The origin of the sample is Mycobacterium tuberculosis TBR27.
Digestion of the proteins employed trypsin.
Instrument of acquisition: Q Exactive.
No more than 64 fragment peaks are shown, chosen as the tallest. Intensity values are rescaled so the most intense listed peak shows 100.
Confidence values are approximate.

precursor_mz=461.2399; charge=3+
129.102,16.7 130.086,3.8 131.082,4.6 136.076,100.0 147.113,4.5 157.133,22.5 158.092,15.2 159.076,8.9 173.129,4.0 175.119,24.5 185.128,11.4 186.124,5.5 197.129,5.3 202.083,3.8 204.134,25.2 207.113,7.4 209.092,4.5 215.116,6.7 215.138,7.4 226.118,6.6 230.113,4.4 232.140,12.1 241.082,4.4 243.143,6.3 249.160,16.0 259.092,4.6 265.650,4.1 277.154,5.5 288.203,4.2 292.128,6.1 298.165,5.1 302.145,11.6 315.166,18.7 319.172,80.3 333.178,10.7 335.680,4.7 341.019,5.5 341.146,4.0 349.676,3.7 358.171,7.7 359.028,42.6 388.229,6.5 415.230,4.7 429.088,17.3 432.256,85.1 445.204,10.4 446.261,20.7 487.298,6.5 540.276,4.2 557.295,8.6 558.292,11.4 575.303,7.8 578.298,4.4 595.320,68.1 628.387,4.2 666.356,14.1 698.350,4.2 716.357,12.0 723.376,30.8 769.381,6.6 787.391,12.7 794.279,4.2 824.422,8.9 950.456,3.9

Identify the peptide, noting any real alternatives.
  NKDSITGAYLSGR [95%]

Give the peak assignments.
136.076 is Imm-Y | 432.256 is y4 | 319.172 is y3 | 595.320 is y5 | 723.376 is y7 | 175.119 is y1 | 249.160 is YL-CO internal | 158.092 is y1-NH3 | 666.356 is y6 | 787.391 is b8 | 232.140 is y2 | 716.357 is b7 | 302.145 is y3-NH3 | 558.292 is b5 | 445.204 is b4 | 824.422 is y8 | 159.076 is TG internal | 358.171 is b3 | 215.138 is IT internal | 215.116 is y2-NH3 | 226.118 is b2-NH3 | 769.381 is b8-H2O | 243.143 is b2 | 292.128 is GAY internal | 277.154 is YL internal | 197.129 is IT-H2O internal | 298.165 is y5++ | 415.230 is y4-NH3 | 131.082 is TG-CO internal | 230.113 is TGA internal | 578.298 is y5-NH3 | 540.276 is b5-H2O | 698.350 is b7-H2O | 341.146 is b3-NH3 | 950.456 is b9 | 349.676 is b7-H2O++

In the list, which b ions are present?
b2, b3, b4, b5, b7, b8 and b9.